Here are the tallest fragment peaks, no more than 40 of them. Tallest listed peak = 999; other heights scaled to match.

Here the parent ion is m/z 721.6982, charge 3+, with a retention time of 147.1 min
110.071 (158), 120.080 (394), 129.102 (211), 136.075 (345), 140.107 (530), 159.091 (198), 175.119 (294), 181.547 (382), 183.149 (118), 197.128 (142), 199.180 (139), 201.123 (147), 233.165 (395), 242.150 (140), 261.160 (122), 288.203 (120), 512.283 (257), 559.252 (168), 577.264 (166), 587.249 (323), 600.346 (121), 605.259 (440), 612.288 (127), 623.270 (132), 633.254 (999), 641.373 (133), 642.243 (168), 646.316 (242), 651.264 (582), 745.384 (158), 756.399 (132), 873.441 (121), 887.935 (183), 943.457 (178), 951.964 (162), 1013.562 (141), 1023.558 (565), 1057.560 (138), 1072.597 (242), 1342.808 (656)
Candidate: FLQEEAEKMK(prop)QVAEEAAR
Conf.: 40%
Ions assigned: 120.080 imm F, 175.119 y1, 233.165 a2, 261.160 b2, 646.316 y6, 745.384 y7, 873.441 y8, 887.935 y15(2+), 943.457 y16-NH3(2+), 951.964 y16(2+), 1057.560 y9

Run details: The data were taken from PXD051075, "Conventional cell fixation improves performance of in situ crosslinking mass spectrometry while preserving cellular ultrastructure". Species in the dataset: Escherichia coli and Homo sapiens. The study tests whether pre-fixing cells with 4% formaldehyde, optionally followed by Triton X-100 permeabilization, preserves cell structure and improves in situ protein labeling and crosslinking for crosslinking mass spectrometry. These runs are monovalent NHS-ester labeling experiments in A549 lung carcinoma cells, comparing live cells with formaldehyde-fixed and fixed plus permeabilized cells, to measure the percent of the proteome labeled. Experimental condition: strain: A549; material: cells; treatment: 4% formaldehyde fixation; dose: 1 mM labeling reagent; time: 30 min labeling; medium: Ham's F-12K with 10% FBS. The proteins underwent trypsin digestion. Peptides were fragmented with HCD and the spectra were recorded on Orbitrap Eclipse.